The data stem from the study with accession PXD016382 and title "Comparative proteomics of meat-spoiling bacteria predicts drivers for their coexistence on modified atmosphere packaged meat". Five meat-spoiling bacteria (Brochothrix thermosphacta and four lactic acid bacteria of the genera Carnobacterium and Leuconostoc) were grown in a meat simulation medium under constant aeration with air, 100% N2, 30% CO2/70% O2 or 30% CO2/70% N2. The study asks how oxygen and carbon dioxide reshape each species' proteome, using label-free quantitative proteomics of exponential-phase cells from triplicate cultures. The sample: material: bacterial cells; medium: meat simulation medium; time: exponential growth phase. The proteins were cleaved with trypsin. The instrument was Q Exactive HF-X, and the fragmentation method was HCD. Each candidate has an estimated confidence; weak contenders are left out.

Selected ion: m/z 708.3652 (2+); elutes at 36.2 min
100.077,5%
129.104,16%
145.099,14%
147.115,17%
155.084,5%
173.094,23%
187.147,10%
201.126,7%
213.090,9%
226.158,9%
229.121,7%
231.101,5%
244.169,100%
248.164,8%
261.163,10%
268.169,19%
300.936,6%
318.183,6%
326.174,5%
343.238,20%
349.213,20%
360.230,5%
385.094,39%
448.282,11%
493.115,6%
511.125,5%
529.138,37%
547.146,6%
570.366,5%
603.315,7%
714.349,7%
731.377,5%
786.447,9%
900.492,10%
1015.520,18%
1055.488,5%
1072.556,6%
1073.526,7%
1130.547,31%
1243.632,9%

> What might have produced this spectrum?
  ATLDDNSEQVVPK (99%)

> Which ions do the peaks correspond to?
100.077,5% [none]
129.104,16% [y1-H2O]
145.099,14% [a2]
147.115,17% [y1]
155.084,5% [b2-H2O]
173.094,23% [b2]
187.147,10% [none]
201.126,7% [int(LD-CO)]
213.090,9% [none]
226.158,9% [y2-H2O]
229.121,7% [int(LD)]
231.101,5% [none]
244.169,100% [y2]
248.164,8% [none]
261.163,10% [none]
268.169,19% [b3-H2O]
300.936,6% [none]
318.183,6% [none]
326.174,5% [none]
343.238,20% [y3]
349.213,20% [none]
360.230,5% [none]
385.094,39% [none]
448.282,11% [none]
493.115,6% [none]
511.125,5% [none]
529.138,37% [none]
547.146,6% [none]
570.366,5% [y5]
603.315,7% [none]
714.349,7% [none]
731.377,5% [none]
786.447,9% [y7]
900.492,10% [y8]
1015.520,18% [y9]
1055.488,5% [b10-H2O]
1072.556,6% [none]
1073.526,7% [none]
1130.547,31% [y10]
1243.632,9% [y11]

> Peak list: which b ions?
b2.

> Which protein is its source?
3D domain-containing protein (RAK27_01170, A0AAW9JP64, Carnobacterium maltaromaticum), residues 27 to 39.

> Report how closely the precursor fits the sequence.
The calculated value is m/z 708.3543, and the resulting error is +15.4 ppm.

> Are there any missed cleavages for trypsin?
It has none.